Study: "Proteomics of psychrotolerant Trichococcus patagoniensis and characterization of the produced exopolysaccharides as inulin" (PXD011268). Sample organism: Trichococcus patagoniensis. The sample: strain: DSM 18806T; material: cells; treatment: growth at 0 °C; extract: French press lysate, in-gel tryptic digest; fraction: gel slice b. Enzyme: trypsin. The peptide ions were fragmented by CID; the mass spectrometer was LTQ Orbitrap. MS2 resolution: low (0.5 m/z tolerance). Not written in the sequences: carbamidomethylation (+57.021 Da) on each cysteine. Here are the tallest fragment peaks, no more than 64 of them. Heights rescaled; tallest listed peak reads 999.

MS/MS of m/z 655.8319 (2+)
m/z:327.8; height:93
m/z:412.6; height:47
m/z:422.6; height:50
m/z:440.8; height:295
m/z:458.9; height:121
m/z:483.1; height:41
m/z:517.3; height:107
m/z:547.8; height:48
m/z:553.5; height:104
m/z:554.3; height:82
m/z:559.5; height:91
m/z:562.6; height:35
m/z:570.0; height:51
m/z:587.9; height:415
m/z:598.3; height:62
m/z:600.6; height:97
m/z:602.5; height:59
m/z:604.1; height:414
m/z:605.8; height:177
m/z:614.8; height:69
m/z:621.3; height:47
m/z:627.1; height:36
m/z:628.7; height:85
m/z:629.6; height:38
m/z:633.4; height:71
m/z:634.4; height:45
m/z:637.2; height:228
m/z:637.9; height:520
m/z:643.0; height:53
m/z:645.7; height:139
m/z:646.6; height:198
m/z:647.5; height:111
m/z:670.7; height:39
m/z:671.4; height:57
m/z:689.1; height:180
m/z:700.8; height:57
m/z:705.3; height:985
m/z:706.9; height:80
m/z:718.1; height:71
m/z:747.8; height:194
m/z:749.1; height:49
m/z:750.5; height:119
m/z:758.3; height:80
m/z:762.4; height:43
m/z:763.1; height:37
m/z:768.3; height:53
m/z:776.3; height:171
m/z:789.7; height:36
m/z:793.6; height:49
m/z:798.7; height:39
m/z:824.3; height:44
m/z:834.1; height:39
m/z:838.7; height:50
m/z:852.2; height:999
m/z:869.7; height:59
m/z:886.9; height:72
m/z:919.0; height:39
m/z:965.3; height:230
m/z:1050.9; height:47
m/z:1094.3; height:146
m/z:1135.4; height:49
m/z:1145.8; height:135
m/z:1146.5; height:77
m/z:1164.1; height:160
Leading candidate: ESELFTSEQIK [very strong, 99%]
Calculated mass: 1309.6402 Da
Precursor error: +6.9 ppm
Explained intensity: 49%
Source protein: S1 motif domain-containing protein (C8U37_10567, A0A2T5IMY0)
Residues: 393-403
Peaks accounted for:
m/z:327.8; height:93; annotation:b3-18
m/z:412.6; height:47; annotation:?
m/z:422.6; height:50; annotation:?
m/z:440.8; height:295; annotation:?
m/z:458.9; height:121; annotation:b4
m/z:483.1; height:41; annotation:y8^2
m/z:517.3; height:107; annotation:y4
m/z:547.8; height:48; annotation:?
m/z:553.5; height:104; annotation:?
m/z:554.3; height:82; annotation:?
m/z:559.5; height:91; annotation:?
m/z:562.6; height:35; annotation:?
m/z:570.0; height:51; annotation:?
m/z:587.9; height:415; annotation:b5-18
m/z:598.3; height:62; annotation:?
m/z:600.6; height:97; annotation:?
m/z:602.5; height:59; annotation:?
m/z:604.1; height:414; annotation:y5
m/z:605.8; height:177; annotation:b5
m/z:614.8; height:69; annotation:?
m/z:621.3; height:47; annotation:?
m/z:627.1; height:36; annotation:?
m/z:628.7; height:85; annotation:?
m/z:629.6; height:38; annotation:?
m/z:633.4; height:71; annotation:?
m/z:634.4; height:45; annotation:?
m/z:637.2; height:228; annotation:?
m/z:637.9; height:520; annotation:?
m/z:643.0; height:53; annotation:?
m/z:645.7; height:139; annotation:?
m/z:646.6; height:198; annotation:precursor-18^2
m/z:647.5; height:111; annotation:?
m/z:670.7; height:39; annotation:?
m/z:671.4; height:57; annotation:?
m/z:689.1; height:180; annotation:b6-18
m/z:700.8; height:57; annotation:?
m/z:705.3; height:985; annotation:y6
m/z:706.9; height:80; annotation:b6
m/z:718.1; height:71; annotation:?
m/z:747.8; height:194; annotation:?
m/z:749.1; height:49; annotation:?
m/z:750.5; height:119; annotation:?
m/z:758.3; height:80; annotation:?
m/z:762.4; height:43; annotation:?
m/z:763.1; height:37; annotation:?
m/z:768.3; height:53; annotation:?
m/z:776.3; height:171; annotation:?
m/z:789.7; height:36; annotation:?
m/z:793.6; height:49; annotation:?
m/z:798.7; height:39; annotation:?
m/z:824.3; height:44; annotation:?
m/z:834.1; height:39; annotation:?
m/z:838.7; height:50; annotation:?
m/z:852.2; height:999; annotation:y7
m/z:869.7; height:59; annotation:?
m/z:886.9; height:72; annotation:?
m/z:919.0; height:39; annotation:?
m/z:965.3; height:230; annotation:y8
m/z:1050.9; height:47; annotation:?
m/z:1094.3; height:146; annotation:y9
m/z:1135.4; height:49; annotation:?
m/z:1145.8; height:135; annotation:?
m/z:1146.5; height:77; annotation:?
m/z:1164.1; height:160; annotation:?